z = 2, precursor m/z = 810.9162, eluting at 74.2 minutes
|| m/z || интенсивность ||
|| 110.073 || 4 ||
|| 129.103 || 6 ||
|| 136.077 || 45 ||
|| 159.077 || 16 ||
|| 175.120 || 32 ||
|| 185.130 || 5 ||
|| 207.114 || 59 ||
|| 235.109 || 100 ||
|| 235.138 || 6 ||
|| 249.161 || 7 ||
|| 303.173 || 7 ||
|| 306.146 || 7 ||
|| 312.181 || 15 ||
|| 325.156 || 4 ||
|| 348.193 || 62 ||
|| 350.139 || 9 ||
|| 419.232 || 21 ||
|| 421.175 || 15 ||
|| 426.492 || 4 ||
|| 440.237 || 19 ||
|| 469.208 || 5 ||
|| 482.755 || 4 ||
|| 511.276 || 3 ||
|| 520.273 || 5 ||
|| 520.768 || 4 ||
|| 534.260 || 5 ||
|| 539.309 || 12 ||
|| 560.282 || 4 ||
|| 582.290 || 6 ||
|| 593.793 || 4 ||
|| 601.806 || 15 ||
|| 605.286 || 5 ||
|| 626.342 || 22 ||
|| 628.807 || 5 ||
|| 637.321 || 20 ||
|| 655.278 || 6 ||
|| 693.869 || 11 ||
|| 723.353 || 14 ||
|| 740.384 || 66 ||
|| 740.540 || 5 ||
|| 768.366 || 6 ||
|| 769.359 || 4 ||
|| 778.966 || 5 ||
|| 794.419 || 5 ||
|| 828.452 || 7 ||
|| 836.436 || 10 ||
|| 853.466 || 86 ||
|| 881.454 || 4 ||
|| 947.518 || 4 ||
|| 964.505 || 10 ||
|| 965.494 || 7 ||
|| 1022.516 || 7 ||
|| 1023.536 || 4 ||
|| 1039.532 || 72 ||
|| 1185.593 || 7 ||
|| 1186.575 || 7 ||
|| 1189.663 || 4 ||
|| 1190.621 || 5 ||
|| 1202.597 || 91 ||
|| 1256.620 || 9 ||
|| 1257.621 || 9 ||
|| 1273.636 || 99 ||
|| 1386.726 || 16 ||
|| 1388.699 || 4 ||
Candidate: AYIAYE(+57.02)LNSVQHR - 0.90
PTMs: carbamidomethylation on E6; Elemental formula: C72H109N21O22; Precursor mass error: +7.5 ppm; Share of listed intensity explained: 86%; Cleavages seen: 11 of 12; From protein: Acetyl-CoA carboxylase 1 (ACACA, Q13085); Protein positions: 1157-1169; Protein's organism: Homo sapiens; Measured neutral mass: 1619.818 Da; Order not fixed by the main ion series: A1-Y2
Fragment ions: y1 +R = 175.120; y2 +H = 312.181; y3 +Q = 440.237; y4 +V = 539.309; y5 +S = 626.342; y6 +N = 740.384; y7 +L = 853.466; y8 +E(+57.02) = 1039.532; y8(2+) = 520.273; y9 +Y = 1202.597; y9(2+) = 601.806; y10 +A = 1273.636; y10(2+) = 637.321; y11 +I = 1386.726; y11(2+) = 693.869; b2 +AY = 235.109; b3 +I = 348.193; b4 +A = 419.232; b5 +Y = 582.290; b6 +E(+57.02) = 768.366; b7 +L = 881.454; y6-17 = 723.353; y7-17 = 836.436; y8-17 = 1022.516; y9-17 = 1185.593; y10-17 = 1256.620; y10-17(2+) = 628.807; a2 = 207.114; internal-IA = 185.130; internal-YE(+57.02) = 350.139; internal-AYE(+57.02) = 421.175; internal-IAYE(+57.02) = 534.260; imm. H = 110.073; imm. Y = 136.077; y10-17 isotope = 1257.621

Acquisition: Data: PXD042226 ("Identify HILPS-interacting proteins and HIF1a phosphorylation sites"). Taxonomy: Homo sapiens. The sample: material: RNA pull-down eluate; treatment: bait: biotinylated sense HILPS RNA. Protease for the digest: trypsin. Fragment spectra were generated by HCD and measured on Q Exactive.